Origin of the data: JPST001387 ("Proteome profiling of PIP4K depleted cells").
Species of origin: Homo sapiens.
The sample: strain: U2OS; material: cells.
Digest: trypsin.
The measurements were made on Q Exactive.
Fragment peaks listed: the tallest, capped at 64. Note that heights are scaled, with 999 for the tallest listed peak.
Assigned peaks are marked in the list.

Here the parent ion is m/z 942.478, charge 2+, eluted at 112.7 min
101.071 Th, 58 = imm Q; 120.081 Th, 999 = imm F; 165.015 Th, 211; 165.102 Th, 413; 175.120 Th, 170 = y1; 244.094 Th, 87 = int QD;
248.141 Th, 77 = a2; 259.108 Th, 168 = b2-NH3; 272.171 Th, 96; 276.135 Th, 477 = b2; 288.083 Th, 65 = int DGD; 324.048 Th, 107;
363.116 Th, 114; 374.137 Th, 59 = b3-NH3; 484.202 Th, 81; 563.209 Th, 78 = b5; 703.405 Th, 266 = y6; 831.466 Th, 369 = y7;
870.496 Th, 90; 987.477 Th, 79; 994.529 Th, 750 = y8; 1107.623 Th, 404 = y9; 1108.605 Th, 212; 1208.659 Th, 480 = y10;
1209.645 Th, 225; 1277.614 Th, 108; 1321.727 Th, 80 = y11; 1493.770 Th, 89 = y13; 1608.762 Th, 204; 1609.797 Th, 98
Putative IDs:
#1 FQDGDLTLYQSNTILR - confident
Share of listed intensity explained: 70% | Bond coverage: 9 of 15 | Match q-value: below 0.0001 | From protein: Glutathione S-transferase P (GSTP1, P09211) | Residues: 56-71 | Species: Homo sapiens